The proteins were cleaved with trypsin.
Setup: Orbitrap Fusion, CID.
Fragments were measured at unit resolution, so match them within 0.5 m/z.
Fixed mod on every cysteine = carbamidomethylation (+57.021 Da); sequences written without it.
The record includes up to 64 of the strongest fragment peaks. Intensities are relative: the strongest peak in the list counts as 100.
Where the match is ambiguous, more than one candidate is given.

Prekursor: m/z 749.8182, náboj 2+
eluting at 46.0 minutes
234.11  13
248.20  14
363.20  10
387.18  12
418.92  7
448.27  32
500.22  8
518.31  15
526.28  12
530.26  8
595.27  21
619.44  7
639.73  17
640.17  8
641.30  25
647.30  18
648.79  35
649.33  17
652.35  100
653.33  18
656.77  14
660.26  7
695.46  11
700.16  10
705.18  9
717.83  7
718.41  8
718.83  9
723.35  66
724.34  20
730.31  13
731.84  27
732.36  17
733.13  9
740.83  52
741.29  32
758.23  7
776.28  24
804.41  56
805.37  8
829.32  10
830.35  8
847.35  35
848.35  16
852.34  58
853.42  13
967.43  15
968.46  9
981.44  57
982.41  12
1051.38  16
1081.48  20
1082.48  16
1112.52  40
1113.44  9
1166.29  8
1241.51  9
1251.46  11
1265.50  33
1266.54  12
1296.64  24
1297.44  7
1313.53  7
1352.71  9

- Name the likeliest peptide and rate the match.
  {"VSAEMEEAGM[Oxidation]DVSK": "secure, 99%"}

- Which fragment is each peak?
  652.35 (y_6) | 723.35 (y_7) | 852.34 (y_8) | 981.44 (y_9) | 740.83 (parent-H2O++) | 1112.52 (y_10) | 847.35 (b_8) | 1265.50 (b_12) | 448.27 (y_4) | 776.28 (b_7) | 595.27 (y_5) | 724.34 (y_7 isotope) | 647.30 (b_6) | 653.33 (y_6 isotope) | 848.35 (b_8 isotope) | 1051.38 (b_10) | 518.31 (b_5) | 656.77 (y_12++) | 853.42 (y_8 isotope) | 234.11 (y_2) | 1266.54 (b_12 isotope) | 982.41 (y_9 isotope) | 387.18 (b_4) | 829.32 (b_8-H2O) | 1113.44 (y_10 isotope) | 1241.51 (y_11) | 500.22 (b_5-H2O) | 619.44 (a_6) | 758.23 (b_7-H2O)

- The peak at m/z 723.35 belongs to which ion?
  m/z 723.35 is due to y_7, that is, the last 7 residues (AGMDVSK), charge 1+.